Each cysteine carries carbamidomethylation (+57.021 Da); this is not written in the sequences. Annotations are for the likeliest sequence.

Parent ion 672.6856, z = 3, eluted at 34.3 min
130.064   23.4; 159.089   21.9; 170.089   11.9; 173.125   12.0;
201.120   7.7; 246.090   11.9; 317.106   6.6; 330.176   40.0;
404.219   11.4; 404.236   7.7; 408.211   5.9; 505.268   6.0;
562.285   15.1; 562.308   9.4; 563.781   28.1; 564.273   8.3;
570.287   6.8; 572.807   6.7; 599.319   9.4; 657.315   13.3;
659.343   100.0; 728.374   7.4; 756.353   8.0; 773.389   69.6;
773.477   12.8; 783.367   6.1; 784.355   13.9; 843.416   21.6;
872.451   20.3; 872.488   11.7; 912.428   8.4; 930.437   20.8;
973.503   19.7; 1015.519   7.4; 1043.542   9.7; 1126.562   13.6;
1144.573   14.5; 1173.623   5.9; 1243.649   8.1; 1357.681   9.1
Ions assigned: 159.089 -> immonium W, 201.120 -> a2, 330.176 -> y7++, 404.219 -> y4, 505.268 -> y5, 562.285 -> y6, 563.781 -> b10-H2O++, 564.273 -> b10-NH3++, 570.287 -> b5, 572.807 -> b10++, 657.315 -> b6, 659.343 -> y7, 756.353 -> y8-NH3, 773.389 -> y8, 843.416 -> b7, 872.451 -> y9, 912.428 -> b8-H2O, 930.437 -> b8, 973.503 -> y10, 1015.519 -> a9, 1043.542 -> b9, 1126.562 -> b10-H2O, 1144.573 -> b10, 1173.623 -> y12, 1243.649 -> b11, 1357.681 -> b12
Peptide call: LDRGQSWSLTVNPGTTGAR
Est. probability: 0.99
Runners-up: none in contention
Chemical formula: C85H138N28O29
Precursor mass error: +8.2 ppm
Bond coverage: 11 of 18
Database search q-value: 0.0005
Residues whose order the peaks leave open: L1-Q5, T16-R19

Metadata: Material from Vitis vinifera was analysed. Experimental condition: material: leaf apoplastic fluid; extract: apoplastic proteins, methanol/ammonium acetate precipitated, in-gel trypsin digest. The protein sample was treated with trypsin for digestion. Measurements were performed with TripleTOF 6600 as the instrument.